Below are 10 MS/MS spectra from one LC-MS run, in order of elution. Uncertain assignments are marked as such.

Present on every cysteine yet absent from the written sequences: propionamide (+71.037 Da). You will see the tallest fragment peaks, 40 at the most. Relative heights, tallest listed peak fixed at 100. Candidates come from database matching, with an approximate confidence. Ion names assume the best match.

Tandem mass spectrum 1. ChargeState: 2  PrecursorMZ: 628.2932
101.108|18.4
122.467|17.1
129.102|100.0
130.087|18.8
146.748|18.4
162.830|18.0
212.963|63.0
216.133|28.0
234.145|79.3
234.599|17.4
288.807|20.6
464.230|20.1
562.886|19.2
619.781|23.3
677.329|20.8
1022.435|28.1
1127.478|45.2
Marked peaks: 129.10 y1-H2O, 234.15 y2, 1127.48 y11, 1022.44 b10, 216.13 y2-H2O, 619.78 p-NH3^2+, 677.33 b7, 464.23 y4, 130.09 y1-NH3, 101.11 a1
Candidates, best first:
1. KGGDGYVDTESK, high
Mass error: -0.8 ppm
Bond coverage: 4 of 11
Protein: Selenoprotein W (SELENOW, A0AAA9SQR2)
Species: Bos taurus

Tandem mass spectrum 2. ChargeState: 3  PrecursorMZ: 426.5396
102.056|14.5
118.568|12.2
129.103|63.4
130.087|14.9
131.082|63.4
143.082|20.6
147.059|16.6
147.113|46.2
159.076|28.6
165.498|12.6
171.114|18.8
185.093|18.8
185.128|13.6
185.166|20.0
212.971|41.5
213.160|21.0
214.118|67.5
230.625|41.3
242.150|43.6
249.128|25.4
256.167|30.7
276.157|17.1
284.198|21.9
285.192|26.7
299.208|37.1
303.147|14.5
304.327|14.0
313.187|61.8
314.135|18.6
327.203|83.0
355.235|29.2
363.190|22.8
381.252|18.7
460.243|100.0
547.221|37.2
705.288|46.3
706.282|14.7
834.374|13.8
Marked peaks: 460.24 y4, 129.10 y1-H2O, 131.08 a2, 705.29 b6, 147.11 y1, 230.63 y4^2+, 547.22 internal CKED, 159.08 b2, 363.19 y3, 314.14 internal PSE, 276.16 y2, 130.09 y1-NH3, 102.06 immonium E
Candidates, best first:
1. SACKEDIPSEK, very high
Mass error: +0.0 ppm
Bond coverage: 6 of 10
Protein: Astrocytic phosphoprotein PEA-15 (PEA15, Q0VCY8)
Species: Bos taurus

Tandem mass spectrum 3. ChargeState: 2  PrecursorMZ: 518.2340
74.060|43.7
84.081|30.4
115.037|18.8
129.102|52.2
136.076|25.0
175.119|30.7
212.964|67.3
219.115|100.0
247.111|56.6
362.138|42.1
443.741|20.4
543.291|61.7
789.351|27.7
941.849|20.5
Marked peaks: 219.12 a2, 543.29 y5, 247.11 b2, 129.10 y1-H2O, 362.14 b3, 84.08 immonium K-NH3, 789.35 y7
Candidates, best first:
1. M[+15.9949]VDMPANNK, high
Mass error: +0.9 ppm
Bond coverage: 3 of 8
Protein: Methyltransferase-like 26 (METTL26, Q32KX8)
Species: Bos taurus

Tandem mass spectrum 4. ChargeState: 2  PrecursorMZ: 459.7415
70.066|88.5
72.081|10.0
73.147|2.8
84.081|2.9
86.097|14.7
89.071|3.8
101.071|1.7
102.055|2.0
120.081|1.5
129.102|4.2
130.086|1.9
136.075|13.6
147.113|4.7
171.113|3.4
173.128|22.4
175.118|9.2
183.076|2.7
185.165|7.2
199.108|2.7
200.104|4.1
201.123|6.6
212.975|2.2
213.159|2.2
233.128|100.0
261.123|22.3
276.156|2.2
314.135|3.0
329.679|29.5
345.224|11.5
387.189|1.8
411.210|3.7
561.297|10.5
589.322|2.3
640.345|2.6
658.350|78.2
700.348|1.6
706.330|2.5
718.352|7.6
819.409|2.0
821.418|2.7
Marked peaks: 173.13 a2, 86.10 immonium L/I, 718.35 y6, 201.12 b2, 147.11 y1, 129.10 y1-H2O, 84.08 immonium K-NH3, 589.32 y5, 276.16 y2, 102.06 immonium E, 130.09 y1-NH3, 387.19 y3-H2O, 700.35 y6-H2O
Candidates, best first:
1. SLEAIEEK, high
Mass error: -2.3 ppm
Bond coverage: 4 of 7
Protein: Phosphoinositide phospholipase C (PLCL1, A0A3Q1MTC3)
Species: Bos taurus

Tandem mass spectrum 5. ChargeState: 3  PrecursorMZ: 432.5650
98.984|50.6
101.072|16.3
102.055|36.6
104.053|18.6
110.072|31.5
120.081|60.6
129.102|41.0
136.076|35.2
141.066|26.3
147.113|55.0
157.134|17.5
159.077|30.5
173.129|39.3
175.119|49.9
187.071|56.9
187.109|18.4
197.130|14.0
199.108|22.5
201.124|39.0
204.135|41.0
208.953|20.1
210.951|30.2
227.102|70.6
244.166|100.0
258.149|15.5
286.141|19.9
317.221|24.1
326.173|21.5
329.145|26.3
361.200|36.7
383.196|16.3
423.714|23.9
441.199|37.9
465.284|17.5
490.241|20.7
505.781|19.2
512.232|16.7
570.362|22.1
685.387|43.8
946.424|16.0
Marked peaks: 244.17 y2, 187.07 b2, 147.11 y1, 685.39 y6, 129.10 y1-H2O, 441.20 internal PEVD, 102.06 immonium E, 159.08 a2, 329.15 internal DVN, 570.36 y5, 326.17 internal EVP, 286.14 b3, 505.78 y9^2+, 512.23 b5, 383.20 b4, 258.15 a3
Candidates, best first:
1. GEVPEVDVNLPK, very high
Mass error: -2.9 ppm
Bond coverage: 8 of 11
Protein: AHNAK nucleoprotein (AHNAK, A0A3Q1NE82)
Species: Bos taurus

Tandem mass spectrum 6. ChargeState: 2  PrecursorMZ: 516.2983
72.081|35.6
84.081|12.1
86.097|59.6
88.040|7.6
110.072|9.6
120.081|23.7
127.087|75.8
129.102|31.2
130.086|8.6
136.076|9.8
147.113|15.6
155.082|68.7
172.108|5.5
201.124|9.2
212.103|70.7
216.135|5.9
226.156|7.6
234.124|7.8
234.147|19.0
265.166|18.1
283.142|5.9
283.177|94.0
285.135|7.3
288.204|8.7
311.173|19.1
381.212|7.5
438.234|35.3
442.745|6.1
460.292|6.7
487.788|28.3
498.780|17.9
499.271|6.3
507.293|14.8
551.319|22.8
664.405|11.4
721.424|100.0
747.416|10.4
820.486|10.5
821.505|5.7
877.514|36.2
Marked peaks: 721.42 y7, 283.18 a4, 127.09 a2, 212.10 b3, 155.08 b2, 86.10 immonium L/I, 877.51 y9, 72.08 immonium V, 438.23 y4, 129.10 y1-H2O, 487.79 y10^2+, 120.08 immonium F, 551.32 y5, 311.17 b4, 234.15 y2, 147.11 y1, 507.29 p-H2O^2+, 84.08 immonium K-NH3, 664.41 y6, 820.49 y8, 130.09 y1-NH3, 381.21 y3, 216.14 y2-H2O
Candidates, best first:
1. GPGVGLLGFSK, very high
Mass error: +0.9 ppm
Bond coverage: 10 of 10
Protein: Acyl-CoA thioesterase 4 (DNAL1, F1MS49)
Species: Bos taurus

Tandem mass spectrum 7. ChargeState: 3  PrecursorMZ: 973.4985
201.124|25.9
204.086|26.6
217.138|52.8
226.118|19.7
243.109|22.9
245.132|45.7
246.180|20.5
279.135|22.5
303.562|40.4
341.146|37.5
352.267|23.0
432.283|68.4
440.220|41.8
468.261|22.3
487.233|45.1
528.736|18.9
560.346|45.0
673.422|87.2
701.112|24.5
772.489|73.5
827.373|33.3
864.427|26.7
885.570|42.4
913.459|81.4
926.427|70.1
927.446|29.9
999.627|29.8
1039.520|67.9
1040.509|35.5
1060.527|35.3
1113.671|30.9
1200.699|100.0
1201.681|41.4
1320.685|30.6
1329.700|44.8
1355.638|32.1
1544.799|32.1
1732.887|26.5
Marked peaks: 1200.70 y11, 673.42 y6, 772.49 y7, 926.43 b9, 432.28 y4, 1039.52 b10, 217.14 a2, 245.13 b2, 487.23 b5, 560.35 y5, 885.57 y8, 341.15 internal PQD, 827.37 b8, 1544.80 y15, 1113.67 y10, 999.63 y9, 1732.89 y17, 243.11 internal GGQ, 246.18 y2, 226.12 internal QP
Candidates, best first:
1. MIGGQPQDVIFTSGGTESNNLVIQSVVK, very high
Mass error: -4.1 ppm
Bond coverage: 16 of 27
Protein: Selenocysteine lyase (SCLY, A2VDS1)
Species: Bos taurus

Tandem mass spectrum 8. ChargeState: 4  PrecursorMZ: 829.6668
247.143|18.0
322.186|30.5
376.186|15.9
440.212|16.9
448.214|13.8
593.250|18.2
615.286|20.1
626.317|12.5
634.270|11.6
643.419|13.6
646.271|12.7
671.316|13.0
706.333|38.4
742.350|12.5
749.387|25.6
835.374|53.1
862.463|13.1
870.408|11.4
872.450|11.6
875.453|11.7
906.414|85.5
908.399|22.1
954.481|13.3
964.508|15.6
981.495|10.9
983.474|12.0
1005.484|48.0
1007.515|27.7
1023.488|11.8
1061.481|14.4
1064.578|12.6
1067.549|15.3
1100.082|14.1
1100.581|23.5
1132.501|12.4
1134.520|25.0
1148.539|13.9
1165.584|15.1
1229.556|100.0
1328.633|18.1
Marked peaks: 1229.56 y11, 322.19 y2, 615.29 y11^2+, 1328.63 y12, 440.21 b5-H2O, 1061.48 y9, 954.48 b10-H2O, 671.32 y5, 742.35 y6, 626.32 b7-H2O, 1132.50 y10
Candidates, best first:
1. EGAVTSVNLTILEGGVAYNVVPATMSASFDFR, low

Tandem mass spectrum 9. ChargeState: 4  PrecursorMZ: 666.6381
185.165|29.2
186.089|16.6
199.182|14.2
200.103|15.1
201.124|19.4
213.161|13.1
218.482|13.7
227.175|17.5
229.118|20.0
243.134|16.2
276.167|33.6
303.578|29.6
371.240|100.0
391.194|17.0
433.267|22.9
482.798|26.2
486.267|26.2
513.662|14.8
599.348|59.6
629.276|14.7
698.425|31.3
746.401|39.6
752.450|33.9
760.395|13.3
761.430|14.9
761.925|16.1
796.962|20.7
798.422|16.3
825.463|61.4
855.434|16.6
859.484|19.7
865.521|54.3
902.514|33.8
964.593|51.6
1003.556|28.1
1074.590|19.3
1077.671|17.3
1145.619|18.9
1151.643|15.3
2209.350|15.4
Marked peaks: 371.24 y3, 599.35 y5, 865.52 b9, 964.59 b10, 752.45 b8, 902.51 y8, 698.43 y6, 185.17 internal VL-CO, 1003.56 y9, 482.80 b10^2+, 486.27 y4, 433.27 b9^2+, 229.12 internal ID, 201.12 internal ID-CO, 1074.59 y10, 1145.62 y11, 227.18 internal LL, 1077.67 b11, 243.13 internal LE, 200.10 internal AQ, 199.18 internal LL-CO, 213.16 internal VL
Candidates, best first:
1. GVLRPGTALVLLEAQAATGFVIDPVR, high
Mass error: +2.4 ppm
Bond coverage: 12 of 25
Protein: Epiplakin 1 (EPPK1, A0A3Q1LMV9)
Species: Bos taurus

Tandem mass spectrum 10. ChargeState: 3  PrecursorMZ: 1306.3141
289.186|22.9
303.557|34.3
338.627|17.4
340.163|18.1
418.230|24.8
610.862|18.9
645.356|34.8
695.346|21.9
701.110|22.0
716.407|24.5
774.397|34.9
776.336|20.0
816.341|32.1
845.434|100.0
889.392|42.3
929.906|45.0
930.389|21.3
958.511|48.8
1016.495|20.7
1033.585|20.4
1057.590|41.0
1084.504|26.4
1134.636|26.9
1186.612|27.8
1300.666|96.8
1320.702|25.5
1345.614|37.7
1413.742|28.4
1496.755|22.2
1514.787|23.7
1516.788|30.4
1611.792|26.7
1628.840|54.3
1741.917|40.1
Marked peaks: 845.43 y8, 1300.67 y12, 1628.84 y15, 958.51 y9, 1057.59 y10, 1741.92 y16, 1345.61 b13, 774.40 y7, 645.36 y6, 1413.74 y13, 1186.61 y11, 1611.79 y30^2+, 1084.50 b11, 418.23 y4, 1514.79 y14, 289.19 y3, 695.35 b7, 340.16 internal PGGQ
Candidates, best first:
1. NLPGGQQSSSQNFSEDTVVSILNTINEVIAENLEAAK, high
Mass error: -3.4 ppm
Bond coverage: 16 of 36
Protein: Catenin delta 1 (CTNND1, A0ABI0NUK1)
Species: Bos taurus

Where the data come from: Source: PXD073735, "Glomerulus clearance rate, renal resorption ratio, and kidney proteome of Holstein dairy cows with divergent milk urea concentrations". Sample organism: Bos taurus. Conditions of this sample: strain: German Holstein; material: kidney cortex and medulla; medium: total mixed ration, 15% crude protein. Enzyme used for proteolysis: trypsin. Instrument | Q Exactive HF.